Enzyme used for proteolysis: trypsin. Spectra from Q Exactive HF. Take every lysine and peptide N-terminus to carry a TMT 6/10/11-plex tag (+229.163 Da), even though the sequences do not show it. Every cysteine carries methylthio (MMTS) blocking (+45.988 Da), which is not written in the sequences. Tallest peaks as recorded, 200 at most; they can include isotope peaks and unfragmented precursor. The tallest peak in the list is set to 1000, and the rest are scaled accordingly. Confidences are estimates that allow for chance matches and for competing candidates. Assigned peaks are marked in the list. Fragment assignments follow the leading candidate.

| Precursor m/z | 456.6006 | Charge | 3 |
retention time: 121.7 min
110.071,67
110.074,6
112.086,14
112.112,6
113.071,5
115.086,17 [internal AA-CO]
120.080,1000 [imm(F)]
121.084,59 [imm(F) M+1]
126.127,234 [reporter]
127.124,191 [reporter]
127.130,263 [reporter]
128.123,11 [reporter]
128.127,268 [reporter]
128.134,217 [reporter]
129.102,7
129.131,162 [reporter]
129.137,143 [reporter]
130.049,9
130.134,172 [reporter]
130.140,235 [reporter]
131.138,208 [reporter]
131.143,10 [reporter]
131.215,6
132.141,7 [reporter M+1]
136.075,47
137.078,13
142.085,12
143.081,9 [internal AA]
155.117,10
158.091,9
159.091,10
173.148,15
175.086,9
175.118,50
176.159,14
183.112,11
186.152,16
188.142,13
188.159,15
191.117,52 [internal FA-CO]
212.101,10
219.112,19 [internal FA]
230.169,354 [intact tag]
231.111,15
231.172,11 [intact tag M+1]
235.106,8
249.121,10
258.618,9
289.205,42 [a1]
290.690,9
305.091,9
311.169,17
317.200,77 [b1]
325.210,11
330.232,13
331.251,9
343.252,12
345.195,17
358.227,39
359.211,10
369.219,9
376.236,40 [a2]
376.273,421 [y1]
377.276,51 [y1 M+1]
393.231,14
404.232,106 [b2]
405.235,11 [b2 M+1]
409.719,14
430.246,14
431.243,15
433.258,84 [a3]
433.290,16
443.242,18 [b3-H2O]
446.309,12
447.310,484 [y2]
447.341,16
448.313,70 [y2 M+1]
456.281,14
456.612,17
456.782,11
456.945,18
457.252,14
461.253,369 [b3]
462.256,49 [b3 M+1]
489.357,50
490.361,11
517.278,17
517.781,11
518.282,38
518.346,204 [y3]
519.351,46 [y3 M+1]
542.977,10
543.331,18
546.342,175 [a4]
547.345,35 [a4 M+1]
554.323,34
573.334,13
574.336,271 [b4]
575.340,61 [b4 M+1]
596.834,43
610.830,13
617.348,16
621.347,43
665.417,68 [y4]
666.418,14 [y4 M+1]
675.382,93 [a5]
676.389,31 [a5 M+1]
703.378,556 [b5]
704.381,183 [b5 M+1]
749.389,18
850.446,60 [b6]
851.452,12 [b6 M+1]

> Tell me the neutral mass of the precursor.
Taking the proton mass 1.00728 off the m/z and then multiplying by 3 gives 1366.780 Da.

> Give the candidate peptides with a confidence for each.
1. SSGLEFAAK (secure, 99%)

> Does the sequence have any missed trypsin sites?
Count: 0.